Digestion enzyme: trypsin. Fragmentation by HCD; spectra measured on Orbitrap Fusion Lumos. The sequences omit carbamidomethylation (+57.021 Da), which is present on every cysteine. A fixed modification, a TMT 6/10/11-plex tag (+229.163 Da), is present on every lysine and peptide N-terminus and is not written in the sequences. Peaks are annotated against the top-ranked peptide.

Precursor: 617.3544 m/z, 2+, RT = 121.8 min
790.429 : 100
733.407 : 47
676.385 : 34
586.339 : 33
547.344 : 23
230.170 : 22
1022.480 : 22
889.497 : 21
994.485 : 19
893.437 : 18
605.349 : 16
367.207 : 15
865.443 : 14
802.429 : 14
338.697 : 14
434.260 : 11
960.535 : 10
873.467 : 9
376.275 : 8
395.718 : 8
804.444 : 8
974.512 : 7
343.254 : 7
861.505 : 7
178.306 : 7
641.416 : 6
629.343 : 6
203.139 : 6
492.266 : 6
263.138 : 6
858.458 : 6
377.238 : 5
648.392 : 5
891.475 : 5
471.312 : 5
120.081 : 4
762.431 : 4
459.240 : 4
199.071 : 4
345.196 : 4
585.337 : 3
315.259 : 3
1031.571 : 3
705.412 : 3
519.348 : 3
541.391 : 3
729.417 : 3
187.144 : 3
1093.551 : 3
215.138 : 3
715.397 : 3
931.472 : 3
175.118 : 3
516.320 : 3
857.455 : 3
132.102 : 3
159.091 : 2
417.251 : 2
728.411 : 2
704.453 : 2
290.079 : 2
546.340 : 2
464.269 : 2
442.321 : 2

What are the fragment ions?
y1 +I (132.102) | y2 +A (203.139) | b1 +D (345.196) | b2 +F (492.266) | b3 +L (605.349) | b4 +A (676.385) | b5 +G (733.407) | b6 +G (790.429) | b7 +V (889.497) | b8 +A (960.535) | b9 +A (1031.571) | b5-H2O (715.397) | a2 (464.269) | a4 (648.392) | a5 (705.412) | a6 (762.431) | a7 (861.505) | imm(F) (120.081) | intact tag (230.170)

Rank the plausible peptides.
DFLAGGVAAAI
Estimated probability: 99%

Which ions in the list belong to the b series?
b1, b2, b3, b4, b5, b6, b7, b8 and b9.